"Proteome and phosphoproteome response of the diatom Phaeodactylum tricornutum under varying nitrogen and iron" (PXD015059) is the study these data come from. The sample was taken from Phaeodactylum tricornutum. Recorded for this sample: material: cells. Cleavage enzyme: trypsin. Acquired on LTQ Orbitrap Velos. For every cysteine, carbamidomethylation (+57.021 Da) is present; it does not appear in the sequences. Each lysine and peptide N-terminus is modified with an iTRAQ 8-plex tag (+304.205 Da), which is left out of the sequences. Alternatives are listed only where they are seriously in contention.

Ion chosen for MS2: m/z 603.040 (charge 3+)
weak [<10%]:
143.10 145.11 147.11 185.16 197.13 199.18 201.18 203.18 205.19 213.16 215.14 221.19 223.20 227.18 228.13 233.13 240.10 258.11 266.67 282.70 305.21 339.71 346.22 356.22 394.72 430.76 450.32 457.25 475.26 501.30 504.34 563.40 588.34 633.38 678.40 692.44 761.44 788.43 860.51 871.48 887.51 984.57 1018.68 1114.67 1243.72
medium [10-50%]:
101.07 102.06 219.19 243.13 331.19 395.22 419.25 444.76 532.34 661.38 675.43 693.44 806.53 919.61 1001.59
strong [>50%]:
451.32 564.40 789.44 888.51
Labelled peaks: 451.32 is y1 +K; 564.40 is y2 +L; 282.70 is y2++; 693.44 is y3 +E; 806.53 is y4 +L; 919.61 is y5 +L; 1018.68 is y6 +V; 419.25 is b1 +N; 532.34 is b2 +I; 661.38 is b3 +E; 789.44 is b4 +Q; 888.51 is b5 +V; 1001.59 is b6 +L; 1114.67 is b7 +L; 1243.72 is b8 +E; 675.43 is y3-H2O; 871.48 is b5-NH3; 984.57 is b6-NH3; 504.34 is a2; 633.38 is a3; 761.44 is a4; 860.51 is a5; 185.16 is internal-VL-CO; 199.18 is internal-LL-CO; 213.16 is internal-VL; 215.14 is internal-IE-CO; 227.18 is internal-LL; 228.13 is internal-QV; 240.10 is internal-EQ-H2O; 243.13 is internal-IE; 258.11 is internal-EQ; 356.22 is internal-LLE; 101.07 is imm. Q; 102.06 is imm. E; 305.21 is cleaved tag
What it could be:
1. NIEQVLLELK (high, 99%)
Modifications: only the fixed ones; Elemental formula: C68[13C]14H143N19[15N]2O23; Calculated monoisotopic mass: 1806.1076 Da; Bonds covered: 9 of 9; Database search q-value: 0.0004; Protein: Beta-adaptin appendage C-terminal subdomain domain-containing protein (PtAP1/2beta, B7S4C6); Position in protein: 355-364; Organism: Phaeodactylum tricornutum; Measured neutral mass: 1806.098 Da; Order taken from the database: none